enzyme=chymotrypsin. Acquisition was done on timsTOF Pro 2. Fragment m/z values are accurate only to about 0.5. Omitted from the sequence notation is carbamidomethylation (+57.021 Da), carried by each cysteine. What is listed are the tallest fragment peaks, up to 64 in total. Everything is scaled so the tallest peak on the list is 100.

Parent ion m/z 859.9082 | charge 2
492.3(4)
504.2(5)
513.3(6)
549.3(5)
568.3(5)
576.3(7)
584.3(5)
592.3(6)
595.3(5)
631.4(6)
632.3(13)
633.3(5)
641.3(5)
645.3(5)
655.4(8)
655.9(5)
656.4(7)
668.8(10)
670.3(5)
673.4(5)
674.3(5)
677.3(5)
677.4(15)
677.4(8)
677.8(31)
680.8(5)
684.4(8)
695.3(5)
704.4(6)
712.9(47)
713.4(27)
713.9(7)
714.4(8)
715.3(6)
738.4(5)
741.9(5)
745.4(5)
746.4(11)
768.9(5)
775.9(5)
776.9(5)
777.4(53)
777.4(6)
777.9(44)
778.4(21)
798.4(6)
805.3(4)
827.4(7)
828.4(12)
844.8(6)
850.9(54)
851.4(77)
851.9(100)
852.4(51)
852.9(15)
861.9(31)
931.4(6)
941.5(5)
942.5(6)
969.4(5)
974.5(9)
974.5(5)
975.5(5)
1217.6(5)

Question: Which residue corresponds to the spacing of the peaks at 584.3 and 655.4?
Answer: A residue mass of 71.0, that of alanine (A), matches the observed gap of 71.1.

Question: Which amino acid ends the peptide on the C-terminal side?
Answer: Phenylalanine, i.e. F.

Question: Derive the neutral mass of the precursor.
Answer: Mass (neutral) 1717.802 Da, computed as (m/z − 1.00728) × 2.

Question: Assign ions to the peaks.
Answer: 632.3 -> y5, 745.4 -> y6, 513.3 -> b4, 584.3 -> b5, 655.4 -> b6, 827.4 -> b8, 974.5 -> b9, 677.4 -> b12^2+, 712.9 -> b13^2+, 777.4 -> b14^2+, 850.9 -> precursor-18^2+, 633.3 -> y5 13C

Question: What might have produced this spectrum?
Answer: QRDIAAGDFIEHAEF - 0.99

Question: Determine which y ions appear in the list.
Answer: y5 and y6.

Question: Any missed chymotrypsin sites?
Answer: Yes, 1: after F9.

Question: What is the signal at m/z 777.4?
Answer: m/z 777.4, ion b14^2+, the first 14 residues (QRDIAAGDFIEHAE), charge 2+.

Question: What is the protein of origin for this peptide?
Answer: Guanylate kinase (GUK1, Q16774), residues 62 to 76.